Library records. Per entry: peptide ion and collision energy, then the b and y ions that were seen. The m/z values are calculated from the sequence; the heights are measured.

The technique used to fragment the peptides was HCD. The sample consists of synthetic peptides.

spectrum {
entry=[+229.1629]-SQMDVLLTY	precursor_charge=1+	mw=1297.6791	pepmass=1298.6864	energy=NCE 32
317.202 <4> [b1]
445.261 <11> [b2]
576.301 <8> [b3]
691.328 <100> [b4]
790.397 <62> [b5]
903.481 <68> [b6]
1016.565 <33> [b7]
1117.612 <10> [b8]
}

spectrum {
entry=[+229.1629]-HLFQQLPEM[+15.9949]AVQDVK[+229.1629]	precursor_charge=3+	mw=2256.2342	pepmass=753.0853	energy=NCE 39
240.660 <2> [b2^2]
314.194 <7> [b3^2]
367.229 <79> [b1]
376.276 <83> [y1]
378.224 <56> [b4^2]
442.253 <60> [b5^2]
475.344 <100> [y2]
480.313 <84> [b2]
498.795 <15> [b6^2]
590.371 <56> [y3]
611.843 <4> [b8^2]
627.382 <74> [b3]
631.337 <2> [y9^2]
718.430 <73> [y4]
755.440 <65> [b4]
817.498 <25> [y5]
883.499 <72> [b5]
888.535 <17> [y6]
996.583 <36> [b6]
1035.571 <1> [y7]
}

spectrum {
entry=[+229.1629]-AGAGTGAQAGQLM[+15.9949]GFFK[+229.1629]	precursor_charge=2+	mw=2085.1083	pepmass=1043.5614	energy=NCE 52
301.207 <99> [b1]
358.229 <100> [b2]
376.276 <45> [y1]
429.266 <60> [b3]
486.287 <44> [b4]
523.344 <16> [y2]
587.335 <28> [b5]
644.357 <52> [b6]
670.413 <5> [y3]
715.394 <25> [b7]
727.434 <6> [y4]
843.452 <18> [b8]
914.489 <5> [b9]
971.511 <4> [b10]
1099.569 <2> [b11]
}

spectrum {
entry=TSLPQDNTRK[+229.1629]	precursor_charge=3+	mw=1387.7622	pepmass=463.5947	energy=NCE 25
189.087 <7> [b2]
374.237 <2> [y4^2]
431.751 <1> [y5^2]
495.780 <4> [y6^2]
544.307 <100> [y7^2]
600.849 <18> [y8^2]
644.365 <7> [y9^2]
}

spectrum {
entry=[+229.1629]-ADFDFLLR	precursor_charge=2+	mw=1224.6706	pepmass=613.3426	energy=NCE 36
175.119 <100> [y1]
288.203 <7> [y2]
301.207 <12> [b1]
401.287 <3> [y3]
416.234 <32> [b2]
548.355 <60> [y4]
563.303 <4> [b3]
663.382 <7> [y5]
678.330 <72> [b4]
810.451 <16> [y6]
825.398 <32> [b5]
925.478 <4> [y7]
938.482 <16> [b6]
1051.566 <10> [b7]
}

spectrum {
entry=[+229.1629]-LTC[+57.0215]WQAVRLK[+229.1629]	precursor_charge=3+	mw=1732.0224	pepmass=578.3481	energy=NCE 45
323.234 <3> [y3^2]
343.254 <49> [b1]
372.768 <3> [y4^2]
376.276 <75> [y1]
408.287 <5> [y5^2]
444.302 <46> [b2]
472.316 <6> [y6^2]
489.360 <56> [y2]
565.356 <5> [y7^2]
604.333 <100> [b3]
622.842 <6> [b8^2]
645.371 <5> [y8^2]
679.384 <2> [b9^2]
695.895 <15> [y9^2]
790.412 <26> [b4]
815.566 <10> [y5]
918.471 <24> [b5]
943.625 <11> [y6]
989.508 <14> [b6]
1088.576 <7> [b7]
1129.704 <10> [y7]
1289.735 <5> [y8]
1357.761 <2> [b9]
1390.783 <5> [y9]
}

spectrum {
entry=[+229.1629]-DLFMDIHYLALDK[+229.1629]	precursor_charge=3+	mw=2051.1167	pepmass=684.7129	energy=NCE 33
345.197 <3> [b1]
376.276 <27> [y1]
458.281 <3> [b2]
491.303 <26> [y2]
544.819 <14> [y7^2]
551.284 <100> [b7^2]
601.361 <13> [y8^2]
604.387 <33> [y3]
632.815 <49> [b8^2]
675.424 <55> [y4]
689.357 <23> [b9^2]
724.876 <17> [b10^2]
736.390 <2> [b4]
781.418 <2> [b11^2]
788.508 <41> [y5]
838.931 <3> [b12^2]
851.417 <52> [b5]
951.571 <27> [y6]
964.501 <39> [b6]
1088.630 <2> [y7]
1101.560 <2> [b7]
}

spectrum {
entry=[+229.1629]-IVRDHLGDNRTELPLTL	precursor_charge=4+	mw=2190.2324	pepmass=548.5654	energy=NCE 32
132.102 <24> [y1]
233.150 <23> [y2]
357.229 <9> [b4^2]
443.286 <3> [y4]
545.964 <22> [b12^3]
568.325 <21> [b8^2]
583.658 <53> [b13^3]
616.009 <33> [b14^3]
617.002 <1> [y16^3]
653.704 <100> [b15^3]
687.387 <49> [b16^3]
818.442 <1> [b12^2]
980.052 <3> [b15^2]
}

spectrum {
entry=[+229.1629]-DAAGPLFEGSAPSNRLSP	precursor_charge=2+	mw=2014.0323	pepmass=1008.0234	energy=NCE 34
116.071 <6> [y1]
203.103 <7> [y2]
345.197 <100> [b1]
416.234 <77> [b2]
472.288 <5> [y4]
487.271 <85> [b3]
544.293 <66> [b4]
586.331 <4> [y5]
641.346 <10> [b5]
673.363 <6> [y6]
736.381 <2> [y14^2]
754.430 <31> [b6]
770.416 <31> [y7]
841.453 <11> [y8]
850.434 <26> [b15^2]
901.498 <18> [b7]
906.976 <10> [b16^2]
928.485 <8> [y9]
950.492 <30> [b17^2]
985.506 <43> [y10]
1030.541 <22> [b8]
1087.562 <6> [b9]
1114.549 <15> [y11]
1174.594 <11> [b10]
1245.631 <18> [b11]
1261.617 <14> [y12]
1374.701 <4> [y13]
1471.754 <16> [y14]
1528.775 <20> [y15]
1543.759 <1> [b14]
1599.812 <11> [y16]
1670.850 <16> [y17]
}

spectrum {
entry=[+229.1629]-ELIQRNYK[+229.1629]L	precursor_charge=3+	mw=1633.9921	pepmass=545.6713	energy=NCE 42
132.102 <3> [y1]
359.213 <64> [b1]
435.274 <15> [b5^2]
461.787 <3> [y5^2]
472.297 <100> [b2]
489.360 <37> [y2]
492.295 <7> [b6^2]
525.817 <5> [y6^2]
573.827 <4> [b7^2]
582.359 <14> [y7^2]
585.381 <65> [b3]
638.901 <21> [y8^2]
652.423 <21> [y3]
713.440 <19> [b4]
766.466 <24> [y4]
869.541 <1> [b5]
1146.647 <4> [b7]
}

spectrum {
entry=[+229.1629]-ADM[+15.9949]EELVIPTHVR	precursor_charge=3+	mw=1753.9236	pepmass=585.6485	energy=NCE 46
175.119 <38> [y1]
206.127 <4> [y3^2]
256.651 <2> [y4^2]
274.187 <11> [y2]
301.207 <15> [b1]
305.177 <5> [y5^2]
411.246 <17> [y3]
416.234 <80> [b2]
512.294 <20> [y4]
563.270 <30> [b3]
609.347 <100> [y5]
692.312 <44> [b4]
722.431 <23> [y6]
821.355 <64> [b5]
821.499 <12> [y7]
1033.507 <2> [b7]
}

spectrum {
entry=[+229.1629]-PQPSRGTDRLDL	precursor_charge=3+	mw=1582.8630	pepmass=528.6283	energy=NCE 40
132.102 <20> [y1]
247.129 <17> [y2]
398.237 <13> [b5^2]
455.282 <100> [b2]
473.259 <10> [y8^2]
516.314 <30> [y4]
534.785 <73> [b8^2]
565.302 <7> [y10^2]
631.341 <10> [y5]
639.366 <13> [b4]
789.410 <27> [y7]
}

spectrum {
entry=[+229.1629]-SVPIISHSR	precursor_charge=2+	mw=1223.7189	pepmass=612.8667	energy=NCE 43
175.119 <44> [y1]
262.151 <16> [y2]
317.202 <100> [b1]
399.210 <12> [y3]
416.271 <75> [b2]
486.242 <10> [y4]
513.323 <9> [b3]
599.326 <12> [y5]
626.407 <46> [b4]
712.410 <2> [y6]
739.492 <19> [b5]
809.463 <64> [y7]
826.524 <22> [b6]
908.531 <9> [y8]
}